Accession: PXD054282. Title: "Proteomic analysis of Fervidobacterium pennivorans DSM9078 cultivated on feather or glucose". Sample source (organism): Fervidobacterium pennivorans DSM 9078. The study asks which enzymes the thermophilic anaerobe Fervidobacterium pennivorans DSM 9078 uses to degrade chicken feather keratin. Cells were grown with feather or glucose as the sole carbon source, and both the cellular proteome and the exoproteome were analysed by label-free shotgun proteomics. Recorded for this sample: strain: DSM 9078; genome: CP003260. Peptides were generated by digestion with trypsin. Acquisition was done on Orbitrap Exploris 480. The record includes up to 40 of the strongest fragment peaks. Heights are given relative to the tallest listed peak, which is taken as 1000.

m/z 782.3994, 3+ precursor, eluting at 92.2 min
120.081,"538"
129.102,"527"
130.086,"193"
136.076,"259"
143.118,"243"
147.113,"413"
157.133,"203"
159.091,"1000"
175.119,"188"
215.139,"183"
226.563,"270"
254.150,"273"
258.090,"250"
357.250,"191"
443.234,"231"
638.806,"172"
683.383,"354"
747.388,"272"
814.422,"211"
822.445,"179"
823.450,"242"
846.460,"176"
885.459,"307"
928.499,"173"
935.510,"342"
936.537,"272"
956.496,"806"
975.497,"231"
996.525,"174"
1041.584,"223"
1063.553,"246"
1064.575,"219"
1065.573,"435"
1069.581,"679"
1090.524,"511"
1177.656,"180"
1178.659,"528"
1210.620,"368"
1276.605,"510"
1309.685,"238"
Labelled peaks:
y_1 +K 147.113
y_6 747.388
y_7 +V 846.460
y_8 +E 975.497
y_9 +D 1090.524
y_10 +W 1276.605
y_10(2+) 638.806
b_6 683.383
b_7 +M 814.422
b_8 +A 885.459
b_8(2+) 443.234
b_9 +A 956.496
b_10 +L 1069.581
y_1-H2O 129.102
y_1-NH3 130.086
b_2-NH3(2+) 120.081
a_9 928.499
a_10 1041.584
imm. W 159.091
Top hit: VRNALEMAALWDEVKDDLEK (very high)
PTMs: none
Elemental formula: C102H165N27O34S
Calculated mass: 2344.1733 Da
Matched intensity: 58%
Organism: Fervidobacterium pennivorans
Neutral mass: 2344.176 Da
Order not fixed by the main ion series: V1-E6, K15-E19